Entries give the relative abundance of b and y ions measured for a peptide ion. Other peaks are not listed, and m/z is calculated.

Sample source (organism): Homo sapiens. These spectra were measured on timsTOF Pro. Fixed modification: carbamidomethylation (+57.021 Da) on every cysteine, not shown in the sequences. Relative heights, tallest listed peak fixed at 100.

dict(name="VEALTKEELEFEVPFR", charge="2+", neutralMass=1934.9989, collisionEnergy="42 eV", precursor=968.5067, mz_values=[300.155, 413.239, 419.240, 514.287, 518.309, 647.351, 771.425, 794.420, 900.467, 923.462, 1013.551, 1036.546, 1142.594, 1165.589, 1289.662, 1294.631, 1418.705, 1422.726], intensity_values=[64, 78, 81, 17, 93, 22, 75, 100, 17, 47, 19, 51, 37, 19, 19, 20, 17, 34], ion=["b3", "b4", "y3", "b5", "y4", "y5", "b7", "y6", "b8", "y7", "b9", "y8", "b10", "y9", "b11", "y10", "b12", "y11"])

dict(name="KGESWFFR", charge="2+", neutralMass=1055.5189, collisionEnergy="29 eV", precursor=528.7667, mz_values=[315.166, 469.256, 655.335, 742.367, 871.410, 882.414, 928.431], intensity_values=[62, 86, 51, 72, 82, 21, 100], ion=["b3", "y3", "y4", "y5", "y6", "b7", "y7"])

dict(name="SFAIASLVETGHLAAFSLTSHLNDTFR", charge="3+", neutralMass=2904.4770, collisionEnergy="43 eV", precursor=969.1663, mz_values=[235.108, 306.145, 322.187, 419.229, 423.235, 451.728, 490.266, 495.244, 538.262, 545.767, 577.298, 602.309, 645.826, 652.305, 690.382, 699.375, 719.360, 734.893, 754.878, 765.389, 789.451, 790.397, 808.428, 902.448, 908.486, 915.468, 918.493, 943.979, 989.480, 994.503, 1059.024, 1090.528, 1108.558, 1165.100, 1203.612, 1208.616, 1242.132, 1244.135, 1290.644, 1292.656, 1300.677, 1336.196, 1437.712], intensity_values=[85, 69, 19, 62, 49, 27, 31, 25, 19, 27, 39, 21, 50, 32, 32, 27, 19, 52, 12, 8, 22, 11, 38, 10, 9, 8, 32, 46, 22, 36, 66, 19, 35, 100, 32, 44, 9, 39, 27, 33, 25, 52, 9], ion=["b2", "b3", "y2", "b4", "y3", "y7²⁺", "b5", "y8²⁺", "y4", "y9²⁺", "b6", "y10²⁺", "y11²⁺", "y5", "b7", "b14²⁺", "y12²⁺", "b15²⁺", "y13²⁺", "y6", "b8", "y14²⁺", "b16²⁺", "y7", "b18²⁺", "y16²⁺", "b9", "y17²⁺", "y8", "y18²⁺", "y19²⁺", "y9", "y20²⁺", "y21²⁺", "y10", "y22²⁺", "b24²⁺", "y23²⁺", "y11", "b25²⁺", "y24²⁺", "y25²⁺", "y12"])

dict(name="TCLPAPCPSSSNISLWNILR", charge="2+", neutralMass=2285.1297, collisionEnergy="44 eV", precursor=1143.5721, mz_values=[262.086, 375.170, 401.287, 472.222, 515.330, 543.260, 640.312, 701.409, 800.343, 901.525, 1158.492, 1302.716, 1385.619], intensity_values=[100, 77, 23, 43, 60, 62, 21, 79, 53, 57, 49, 21, 21], ion=["b2", "b3", "y3", "b4", "y4", "b5", "b6", "y5", "b7", "y7", "b11", "y11", "b13"])